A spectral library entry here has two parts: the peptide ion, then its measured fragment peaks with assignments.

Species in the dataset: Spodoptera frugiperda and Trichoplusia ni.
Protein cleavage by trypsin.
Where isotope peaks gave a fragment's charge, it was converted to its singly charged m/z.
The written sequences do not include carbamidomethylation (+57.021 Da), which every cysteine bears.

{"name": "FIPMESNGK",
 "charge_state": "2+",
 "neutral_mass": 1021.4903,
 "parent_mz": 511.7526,
 "masses": [120.081, 129.103, 147.113, 153.103, 183.149, 201.106, 204.135, 211.145, 229.101, 233.165, 261.160, 318.178, 358.142, 363.188, 373.164, 405.210, 445.176, 516.242, 517.232, 526.252, 534.253, 559.220, 573.300, 634.247, 648.272, 665.293, 712.353, 744.335, 745.321, 762.346, 811.420, 924.509, 1021.559],
 "heights": [0.10, 0.02, 0.01, 0.03, 0.05, 0.06, 0.01, 0.04, 0.03, 0.28, 0.04, 0.02, 0.02, 0.01, 0.01, 0.06, 0.01, 0.02, 0.01, 0.02, 0.14, 0.01, 0.01, 0.02, 0.01, 0.18, 0.05, 0.02, 0.04, 1.00, 0.08, 0.04, 0.02],
 "ion": ["F immonium", "y1-18", "y1", "", "internal IP-28", "internal PM-28", "y2", "internal IP", "internal PM", "a2", "b2", "y3", "internal PME", "", "y7-17(2+)", "y4", "internal PMES", "y5-18", "y5-17", "", "y5", "internal PMESN", "", "", "y6-17", "y6", "", "y7-18", "y7-17", "y7", "", "", ""]}
Posterior probability: 99%

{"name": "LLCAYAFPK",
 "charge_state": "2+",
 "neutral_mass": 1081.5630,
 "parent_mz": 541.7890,
 "masses": [120.071, 120.081, 129.103, 129.216, 130.087, 133.044, 136.077, 136.572, 145.554, 147.113, 159.091, 159.733, 170.060, 174.992, 175.119, 178.208, 178.239, 182.082, 183.149, 185.165, 191.118, 199.181, 199.348, 211.146, 213.160, 219.114, 219.149, 227.176, 235.108, 242.231, 244.166, 247.145, 260.198, 264.953, 329.150, 329.191, 334.140, 359.264, 369.687, 391.235, 395.139, 408.719, 428.704, 436.755, 462.270, 466.176, 470.304, 506.336, 569.304, 621.360, 625.333, 636.333, 696.371, 732.399, 750.402, 856.405, 865.431, 872.499, 936.471, 969.482, 1523.686],
 "heights": [0.03, 1.00, 0.04, 0.02, 0.02, 0.09, 0.03, 0.02, 0.02, 0.09, 0.04, 0.02, 0.03, 0.03, 0.04, 0.04, 0.04, 0.05, 0.12, 0.24, 0.38, 0.39, 0.02, 0.03, 0.41, 0.15, 0.03, 0.10, 0.03, 0.03, 0.24, 0.04, 0.11, 0.02, 0.87, 0.04, 0.04, 0.04, 0.03, 0.10, 0.03, 0.03, 0.04, 0.05, 0.04, 0.05, 0.04, 0.12, 0.05, 0.12, 0.12, 0.03, 0.17, 0.04, 0.10, 0.54, 0.50, 0.27, 0.23, 0.03, 0.07],
 "ion": ["", "F immonium", "y1-18", "", "y1-17", "C(cam) immonium", "Y immonium", "", "", "y1", "", "", "", "", "", "", "", "", "", "", "internal AF-28", "a2", "", "", "", "internal AF", "", "b2", "internal AY", "", "y2", "", "", "", "", "", "", "", "", "y3", "internal CAY", "", "y7(2+)", "", "y4", "internal CAYA", "", "", "", "", "y5", "", "y6", "", "", "y7", "", "", "b8", "y8", ""]}
Posterior probability: 99%

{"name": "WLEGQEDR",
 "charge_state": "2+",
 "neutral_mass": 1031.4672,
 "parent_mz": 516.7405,
 "masses": [129.102, 130.065, 132.080, 136.076, 147.395, 147.420, 159.092, 170.060, 171.150, 175.119, 187.086, 200.142, 223.625, 227.156, 243.133, 255.149, 272.176, 283.145, 290.147, 300.172, 303.146, 320.175, 491.237, 496.583, 499.234, 574.778, 604.269, 673.305, 674.350, 689.341, 690.341, 713.439, 714.431, 715.300, 733.313, 745.409, 846.397, 858.485, 1032.598],
 "heights": [0.01, 0.02, 0.01, 0.02, 0.04, 0.03, 0.11, 0.05, 0.01, 0.10, 0.02, 0.02, 0.01, 0.01, 0.02, 0.09, 0.15, 0.01, 0.02, 0.04, 0.05, 0.02, 0.01, 0.01, 0.01, 0.02, 0.16, 0.01, 0.01, 0.02, 0.04, 0.08, 0.02, 0.08, 0.40, 0.01, 0.22, 0.02, 1.00],
 "ion": ["", "", "", "", "", "", "W immonium", "", "", "y1", "", "", "", "", "internal LE", "", "a2", "", "y2", "b2", "", "", "", "", "", "", "y5", "", "", "", "", "", "", "y6-18", "y6", "", "y7", "", ""]}
Posterior probability: 99%